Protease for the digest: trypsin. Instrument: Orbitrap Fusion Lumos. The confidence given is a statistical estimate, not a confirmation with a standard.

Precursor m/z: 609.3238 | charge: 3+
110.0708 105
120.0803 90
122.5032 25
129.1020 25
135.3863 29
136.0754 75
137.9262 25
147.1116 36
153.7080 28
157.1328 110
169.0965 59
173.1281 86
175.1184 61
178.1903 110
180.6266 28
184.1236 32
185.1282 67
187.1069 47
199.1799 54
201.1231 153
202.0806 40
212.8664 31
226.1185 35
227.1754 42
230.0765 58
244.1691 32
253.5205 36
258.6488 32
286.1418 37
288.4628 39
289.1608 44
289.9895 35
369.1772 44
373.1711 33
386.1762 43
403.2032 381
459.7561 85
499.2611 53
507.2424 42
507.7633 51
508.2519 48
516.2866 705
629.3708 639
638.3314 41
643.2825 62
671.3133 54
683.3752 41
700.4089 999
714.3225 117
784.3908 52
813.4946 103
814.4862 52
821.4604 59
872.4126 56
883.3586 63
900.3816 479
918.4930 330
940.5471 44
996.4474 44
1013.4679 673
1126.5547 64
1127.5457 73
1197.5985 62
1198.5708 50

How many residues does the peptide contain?
16 residues long.

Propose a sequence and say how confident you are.
1. NDLYHAGELLALLNNR [near certain]

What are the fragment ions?
175.1184 [y1]; 289.1608 [y2]; 403.2032 [y3]; 516.2866 [y4]; 258.6488 [y4(2+)]; 629.3708 [y5]; 700.4089 [y6]; 813.4946 [y7]; 230.0765 [b2]; 643.2825 [b5]; 714.3225 [b6]; 386.1762 [b7(2+)]; 900.3816 [b8]; 1013.4679 [b9]; 507.2424 [b9(2+)]; 1126.5547 [b10]; 1197.5985 [b11]; 499.2611 [y4-17]; 683.3752 [y6-17]; 883.3586 [b8-17]; 996.4474 [b9-17]; 202.0806 [a2]; 157.1328 [internal LA-28]; 185.1282 [internal LA]; 199.1799 [internal LL-28]; 227.1754 [internal LL]; 110.0708 [imm. H]; 136.0754 [imm. Y]

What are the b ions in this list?
b2, b5, b6, b7, b8, b9, b10 and b11.